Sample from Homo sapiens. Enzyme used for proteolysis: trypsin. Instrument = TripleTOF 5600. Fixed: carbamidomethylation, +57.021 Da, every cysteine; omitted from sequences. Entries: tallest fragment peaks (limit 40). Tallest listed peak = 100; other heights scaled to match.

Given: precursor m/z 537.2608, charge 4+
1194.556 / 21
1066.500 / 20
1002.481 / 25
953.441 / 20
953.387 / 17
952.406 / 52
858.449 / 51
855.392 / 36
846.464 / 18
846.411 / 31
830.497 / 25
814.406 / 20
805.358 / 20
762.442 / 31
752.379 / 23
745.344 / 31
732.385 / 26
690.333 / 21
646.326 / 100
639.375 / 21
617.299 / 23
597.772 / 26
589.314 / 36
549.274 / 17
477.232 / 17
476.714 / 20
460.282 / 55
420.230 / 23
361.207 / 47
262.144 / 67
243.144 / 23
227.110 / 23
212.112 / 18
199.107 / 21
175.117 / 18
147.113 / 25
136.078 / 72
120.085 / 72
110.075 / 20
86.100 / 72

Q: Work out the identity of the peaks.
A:
y1 +K 147.11
y2 +D 262.14
y3 +V 361.21
y4 +V 460.28
y5 +E 589.31
y6 +Y 752.38
b7 952.41
b7 2+ 476.71
b9 +IE 1194.56
b9 2+ 597.77
y11-NH3 2+ 646.33
imm. Y 136.08

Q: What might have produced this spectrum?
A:
* FCNRYPNIELSYEVVDK (secure)

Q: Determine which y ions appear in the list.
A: y1, y2, y3, y4, y5 and y6.

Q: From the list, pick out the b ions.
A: b7 and b9.

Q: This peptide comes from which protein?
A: U5 small nuclear ribonucleoprotein 200 kDa helicase (SNRNP200, O75643), residues 2010 to 2026.